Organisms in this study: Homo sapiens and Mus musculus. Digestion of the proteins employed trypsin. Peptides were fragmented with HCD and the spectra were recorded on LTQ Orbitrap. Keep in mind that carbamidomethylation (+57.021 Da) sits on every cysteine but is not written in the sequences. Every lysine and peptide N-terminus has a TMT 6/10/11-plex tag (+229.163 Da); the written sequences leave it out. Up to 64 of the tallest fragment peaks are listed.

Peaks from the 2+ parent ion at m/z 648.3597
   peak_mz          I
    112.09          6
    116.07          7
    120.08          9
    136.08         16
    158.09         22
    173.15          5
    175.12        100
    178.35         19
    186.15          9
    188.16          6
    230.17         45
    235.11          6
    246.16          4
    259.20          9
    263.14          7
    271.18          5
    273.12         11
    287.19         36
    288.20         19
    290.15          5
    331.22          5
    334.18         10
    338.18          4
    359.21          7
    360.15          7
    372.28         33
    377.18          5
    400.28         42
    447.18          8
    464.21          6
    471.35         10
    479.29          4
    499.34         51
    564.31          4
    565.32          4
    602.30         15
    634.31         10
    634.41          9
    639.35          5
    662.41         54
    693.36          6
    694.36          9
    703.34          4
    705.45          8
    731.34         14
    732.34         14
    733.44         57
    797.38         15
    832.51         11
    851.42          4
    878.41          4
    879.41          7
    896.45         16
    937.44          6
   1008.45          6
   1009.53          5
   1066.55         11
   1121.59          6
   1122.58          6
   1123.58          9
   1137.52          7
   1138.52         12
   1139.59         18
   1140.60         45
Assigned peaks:
| m/z | ion |
|---|---|
| 175.12 | y1 +R |
| 290.15 | y2 +D |
| 377.18 | y3 +S |
| 464.21 | y4 +S |
| 634.31 | y6 +AV |
| 797.38 | y7 +Y |
| 896.45 | y8 +V |
| 1009.53 | y9 +I |
| 287.19 | b1 +G |
| 400.28 | b2 +I |
| 499.34 | b3 +V |
| 662.41 | b4 +Y |
| 733.44 | b5 +A |
| 832.51 | b6 +V |
| 1121.59 | b9 +SSD |
| 158.09 | y1-NH3 |
| 273.12 | y2-NH3 |
| 360.15 | y3-NH3 |
| 447.18 | y4-NH3 |
| 879.41 | y8-NH3 |
| 259.20 | a1 |
| 372.28 | a2 |
| 471.35 | a3 |
| 634.41 | a4 |
| 705.45 | a5 |
| 639.35 | p-H2O++ |
| 235.11 | int. YA |
| 263.14 | int. VY |
| 334.18 | int. VYA |
| 112.09 | Imm-R-NH3 |
| 136.08 | Imm-Y |
| 230.17 | tag ion |
Suggested sequence: GIVYAVSSDR
Match confidence: 99%
Modified residues: only the fixed ones
Elemental formula: C54[13C]4H95N14[15N]O18
Error: -2.7 ppm
Backbone bonds with an ion: 9 of 9
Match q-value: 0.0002
Observed mass: 1294.705 Da
Order not shown by the fragments: none
Probable co-eluting peptide: EAGDEFELR (2+, m/z 647.83): y2 288.20, y4 564.31, b4 602.30, y5 693.36, b5 731.34, b6 878.41